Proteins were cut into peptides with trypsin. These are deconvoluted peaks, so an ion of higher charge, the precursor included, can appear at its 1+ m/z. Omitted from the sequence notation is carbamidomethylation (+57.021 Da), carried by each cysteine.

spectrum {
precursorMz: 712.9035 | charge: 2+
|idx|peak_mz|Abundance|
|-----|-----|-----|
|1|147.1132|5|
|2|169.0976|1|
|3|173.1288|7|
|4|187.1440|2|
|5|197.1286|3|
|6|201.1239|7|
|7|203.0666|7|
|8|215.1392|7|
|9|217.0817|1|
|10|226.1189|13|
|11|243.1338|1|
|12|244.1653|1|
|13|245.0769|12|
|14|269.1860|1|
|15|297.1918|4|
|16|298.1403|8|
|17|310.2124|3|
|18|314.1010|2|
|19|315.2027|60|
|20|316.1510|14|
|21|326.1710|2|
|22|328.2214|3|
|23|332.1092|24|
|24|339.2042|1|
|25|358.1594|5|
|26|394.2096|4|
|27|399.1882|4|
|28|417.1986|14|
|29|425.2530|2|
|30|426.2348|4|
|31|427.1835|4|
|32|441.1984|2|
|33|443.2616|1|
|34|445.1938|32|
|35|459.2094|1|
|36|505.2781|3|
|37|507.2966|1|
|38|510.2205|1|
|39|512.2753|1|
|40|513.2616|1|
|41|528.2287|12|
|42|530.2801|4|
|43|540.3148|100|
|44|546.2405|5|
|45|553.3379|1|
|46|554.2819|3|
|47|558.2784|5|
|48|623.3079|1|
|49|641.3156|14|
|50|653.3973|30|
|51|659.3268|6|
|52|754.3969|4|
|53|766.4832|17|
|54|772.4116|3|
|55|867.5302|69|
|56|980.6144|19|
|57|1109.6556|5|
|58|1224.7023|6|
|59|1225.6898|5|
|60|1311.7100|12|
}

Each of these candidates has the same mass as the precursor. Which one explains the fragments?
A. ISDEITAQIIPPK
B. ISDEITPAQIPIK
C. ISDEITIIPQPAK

C, peptide ISDEITIIPQPAK.

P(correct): 99%
What each peak is:
y1+	147.1132
internal PA	169.0976
a2+	173.1288
internal IT-CO	187.1440
internal IT-H2O	197.1286
b2+	201.1239
internal SD	203.0666
internal IT	215.1392
internal DE-CO	217.0817
internal PQ	226.1189
internal EI	243.1338
internal DE	245.0769
y3-H2O+	297.1918
b3-H2O+	298.1403
internal ITI-H2O	310.2124
internal SDE-H2O	314.1010
y3+	315.2027
b3+	316.1510
internal ITI	328.2214
internal SDE	332.1092
internal IPQ	339.2042
internal DEI	358.1594
internal PQPA	394.2096
a4+	417.1986
y4-H2O+	425.2530
y4-NH3+	426.2348
b4-H2O+	427.1835
y4+	443.2616
b4+	445.1938
internal DEIT	459.2094
a5+	530.2801
y5+	540.3148
b5+	558.2784
b6-H2O+	641.3156
y6+	653.3973
b6+	659.3268
b7-H2O+	754.3969
y7+	766.4832
b7+	772.4116
y8+	867.5302
y9+	980.6144
y10+	1109.6556
y12+	1311.7100